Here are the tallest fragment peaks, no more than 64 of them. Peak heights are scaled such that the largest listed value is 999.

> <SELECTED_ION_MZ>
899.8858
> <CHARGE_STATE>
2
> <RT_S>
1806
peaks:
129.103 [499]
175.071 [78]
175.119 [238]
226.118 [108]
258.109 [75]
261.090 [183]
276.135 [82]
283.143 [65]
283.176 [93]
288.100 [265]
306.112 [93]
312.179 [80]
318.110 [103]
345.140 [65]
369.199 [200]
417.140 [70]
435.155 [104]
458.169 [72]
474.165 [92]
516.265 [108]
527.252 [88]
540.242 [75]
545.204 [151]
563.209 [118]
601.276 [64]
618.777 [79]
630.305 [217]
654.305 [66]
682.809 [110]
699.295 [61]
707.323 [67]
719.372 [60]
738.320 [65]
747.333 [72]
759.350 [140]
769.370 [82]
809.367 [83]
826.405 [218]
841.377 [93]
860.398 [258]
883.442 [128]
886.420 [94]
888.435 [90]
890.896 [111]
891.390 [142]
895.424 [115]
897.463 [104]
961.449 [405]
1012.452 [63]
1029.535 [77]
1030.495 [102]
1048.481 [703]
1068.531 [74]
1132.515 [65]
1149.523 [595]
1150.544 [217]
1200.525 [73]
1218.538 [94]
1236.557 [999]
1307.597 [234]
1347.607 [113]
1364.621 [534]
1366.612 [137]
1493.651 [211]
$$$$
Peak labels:
175.119: y1
312.179: y2
369.199: y3
516.265: y4
630.305: y5
759.350: y6
860.398: y7
961.449: y8
1048.481: y9
1149.523: y10
1236.557: y11
618.777: y11++
1307.597: y12
654.305: y12++
1364.621: y13
682.809: y13++
1493.651: y14
747.333: y14++
175.071: b2
306.112: b3
435.155: b4
563.209: b6
1132.515: y10-NH3
1218.538: y11-H2O
1347.607: y13-NH3
738.320: y14-H2O++
288.100: b3-H2O
417.140: b4-H2O
474.165: b5-H2O
545.204: b6-H2O
890.896: prec-H2O++
258.109: internal EGA
261.090: internal ME
318.110: internal MEG
345.140: internal TEN
Hits:
  SSMEGASTSTTENFGHR | very strong
PTMs: none
Elemental formula: C71H111N23O30S
Calculated monoisotopic mass: 1797.7588 Da
Mass error: -1.0 ppm
Matched intensity: 69%
Bonds covered: 15 of 16
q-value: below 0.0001
Source protein: F-box only protein 11 (Fbxo11, Q7TPD1)
Protein positions: 120-136
Species: Mus musculus
Residues the ladder does not order: none

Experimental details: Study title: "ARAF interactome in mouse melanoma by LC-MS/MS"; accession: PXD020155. Sample from Mus musculus. Protease used: trypsin. Spectra from Q Exactive HF-X, fragmentation method HCD.